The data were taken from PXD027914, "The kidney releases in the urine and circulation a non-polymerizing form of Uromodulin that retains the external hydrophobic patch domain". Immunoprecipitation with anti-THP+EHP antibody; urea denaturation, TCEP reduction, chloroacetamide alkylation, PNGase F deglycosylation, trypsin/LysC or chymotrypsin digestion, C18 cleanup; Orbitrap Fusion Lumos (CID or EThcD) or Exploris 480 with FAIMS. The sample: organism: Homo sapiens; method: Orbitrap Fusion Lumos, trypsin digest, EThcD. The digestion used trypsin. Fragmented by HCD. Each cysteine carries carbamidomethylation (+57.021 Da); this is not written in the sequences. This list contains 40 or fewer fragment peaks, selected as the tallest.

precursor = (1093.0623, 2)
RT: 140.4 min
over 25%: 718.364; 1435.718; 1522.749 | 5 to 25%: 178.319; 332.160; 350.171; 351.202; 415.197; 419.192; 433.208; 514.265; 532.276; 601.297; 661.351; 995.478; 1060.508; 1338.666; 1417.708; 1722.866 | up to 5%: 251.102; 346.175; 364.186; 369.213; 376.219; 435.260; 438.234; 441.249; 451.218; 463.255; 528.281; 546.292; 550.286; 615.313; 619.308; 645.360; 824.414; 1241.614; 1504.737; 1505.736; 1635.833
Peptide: VSYISLSPPFVGNYGLDGTAK (confidence 99%)
Molecular formula: C101H153N23O31
Intensity explained: 76%
Neutral mass: 2184.110 Da
Order not shown by the fragments: V1-Y3, F10-V11, G12-N13, G15-D17, G18-K21
Explained peaks: 251.102 [internal-SY] | 332.160 [b3-H2O] | 346.175 [internal-SYI-H2O] | 350.171 [b3] | 364.186 [internal-SYI] | 376.219 [y4] | 435.260 [a4] | 441.249 [internal-PPFV] | 451.218 [internal-SYIS] | 463.255 [b4] | 532.276 [b5-H2O] | 550.286 [b5] | 645.360 [b6-H2O] | 661.351 [y7] | 718.364 [y14 2+] | 824.414 [y8] | 995.478 [y10] | 1241.614 [y12] | 1338.666 [y13] | 1417.708 [y14-H2O] | 1435.718 [y14] | 1504.737 [y15-H2O] | 1505.736 [y15-NH3] | 1522.749 [y15] | 1635.833 [y16] | 1722.866 [y17]